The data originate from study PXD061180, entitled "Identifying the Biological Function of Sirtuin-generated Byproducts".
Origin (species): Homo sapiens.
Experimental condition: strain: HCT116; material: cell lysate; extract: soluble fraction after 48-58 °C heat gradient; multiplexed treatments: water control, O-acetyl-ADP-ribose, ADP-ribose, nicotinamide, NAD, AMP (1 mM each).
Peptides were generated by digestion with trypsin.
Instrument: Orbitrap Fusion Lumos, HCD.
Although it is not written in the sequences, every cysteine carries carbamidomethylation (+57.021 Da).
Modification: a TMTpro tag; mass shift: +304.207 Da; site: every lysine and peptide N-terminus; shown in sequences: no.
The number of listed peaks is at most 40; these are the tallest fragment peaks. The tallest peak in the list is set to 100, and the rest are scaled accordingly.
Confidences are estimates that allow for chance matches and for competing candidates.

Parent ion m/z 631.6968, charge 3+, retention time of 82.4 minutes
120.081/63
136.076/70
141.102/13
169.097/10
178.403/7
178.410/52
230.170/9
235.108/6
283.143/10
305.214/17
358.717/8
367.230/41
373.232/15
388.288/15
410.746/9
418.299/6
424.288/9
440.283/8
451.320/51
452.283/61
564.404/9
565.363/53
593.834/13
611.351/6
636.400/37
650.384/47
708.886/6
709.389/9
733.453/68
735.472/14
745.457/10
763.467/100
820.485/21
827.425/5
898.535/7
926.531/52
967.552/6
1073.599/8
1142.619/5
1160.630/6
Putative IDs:
1. FPTIYFSPANK (high)
Chemical formula: C79[13C]14H139N15[15N]4O22
Bonds covered: 9 of 10
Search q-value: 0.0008
Taxon: Homo sapiens
Measured neutral mass: 1892.069 Da
Cleavage: one end was not made by the enzyme
Order taken from the database: P2-T3
Peak labels:
120.081/63 immonium F
136.076/70 immonium Y
141.102/13 internal-PA-28
169.097/10 internal-PA
178.403/7 n/a
178.410/52 n/a
230.170/9 n/a
235.108/6 internal-FS
283.143/10 n/a
305.214/17 tag ion
358.717/8 y4-17^2
367.230/41 y4^2
373.232/15 n/a
388.288/15 n/a
410.746/9 y5^2
418.299/6 n/a
424.288/9 a1
440.283/8 n/a
451.320/51 y1
452.283/61 b1
564.404/9 n/a
565.363/53 y2
593.834/13 n/a
611.351/6 n/a
636.400/37 y3
650.384/47 b3
708.886/6 n/a
709.389/9 n/a
733.453/68 y4
735.472/14 a4
745.457/10 b4-18
763.467/100 b4
820.485/21 y5
827.425/5 n/a
898.535/7 a5
926.531/52 b5
967.552/6 y6
1073.599/8 b6
1142.619/5 b7-18
1160.630/6 b7